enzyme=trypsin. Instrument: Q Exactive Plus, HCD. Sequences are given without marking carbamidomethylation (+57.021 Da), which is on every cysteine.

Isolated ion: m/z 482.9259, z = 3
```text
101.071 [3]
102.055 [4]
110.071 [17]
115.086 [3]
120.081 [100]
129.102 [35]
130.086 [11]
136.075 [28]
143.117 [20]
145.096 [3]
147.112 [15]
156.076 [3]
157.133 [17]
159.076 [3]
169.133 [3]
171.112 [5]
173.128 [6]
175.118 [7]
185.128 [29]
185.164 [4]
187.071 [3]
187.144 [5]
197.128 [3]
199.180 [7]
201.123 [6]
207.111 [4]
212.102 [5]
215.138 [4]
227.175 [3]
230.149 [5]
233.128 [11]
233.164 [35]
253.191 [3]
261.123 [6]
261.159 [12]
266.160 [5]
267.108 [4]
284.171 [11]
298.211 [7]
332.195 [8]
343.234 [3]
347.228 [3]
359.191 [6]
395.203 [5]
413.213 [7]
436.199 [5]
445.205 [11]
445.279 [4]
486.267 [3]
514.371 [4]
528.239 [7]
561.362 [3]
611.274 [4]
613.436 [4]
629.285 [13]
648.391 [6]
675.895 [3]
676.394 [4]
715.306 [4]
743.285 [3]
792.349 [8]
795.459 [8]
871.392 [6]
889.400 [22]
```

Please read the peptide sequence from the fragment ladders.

The precursor, m/z 482.9259 with charge state 3+, has neutral mass 1445.756 Da.

Take water plus a proton (19.018) as the start and read the y series from the C-terminus:
y1 147.112: +128.094 = K
y2 284.171: +137.059 = H
y3 413.213: +129.042 = tentatively E
y4 528.239: +115.026 = D
y5 629.285: +101.046 = T
y6 792.349: +163.064 = Y
y7 889.400: +97.051 = P
Last y -> MH+ (whole peptide): 557.36 = a gap of unknown composition

b ladder as read from the N-terminus, with a proton (1.007) as the base:
b2 261.159: +260.152 = a gap that fits F + L/I (order open)
b3 332.195: +71.036 = A
b4 445.279: +113.084 = L/I

Across the two ladders, b 445.279 to the complement of y 889.400: 113.09 = L/I

Combined: {260.152}ALLPYTD{129.042}HK. These steps give only the mass of each gap. Mass does not tell L from I, so L stands for either.

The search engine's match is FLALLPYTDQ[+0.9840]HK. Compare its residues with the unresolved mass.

260.152 Da is FL, whose residues add up to 260.152.
129.042 Da is Q[+0.9840], whose residues add up to 129.043.
Whole peptide: calculated 1445.755 Da, measured 1445.756.

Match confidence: 99%
Peak assignments: immonium F (120.081), a2 (233.164), y1-H2O (129.102), int LA (185.128), immonium Y (136.075), y7 (889.400), int LA-CO (157.133), immonium H (110.071), y1 (147.112), y5 (629.285), b2 (261.159), y7++ (445.205), y2 (284.171), y1-NH3 (130.086), int PY-CO (233.128), y6 (792.349), b3 (332.195), y4 (528.239), y3 (413.213), int LAL (298.211), int LL-CO (199.180), y7-H2O (871.392), int PY (261.123), y2-H2O (266.160), y3-H2O (395.203), y7-H2O++ (436.199), y3++ (207.111), b4 (445.279), y5-H2O (611.274), int Q[+0.9840]H (267.108), int LL (227.175)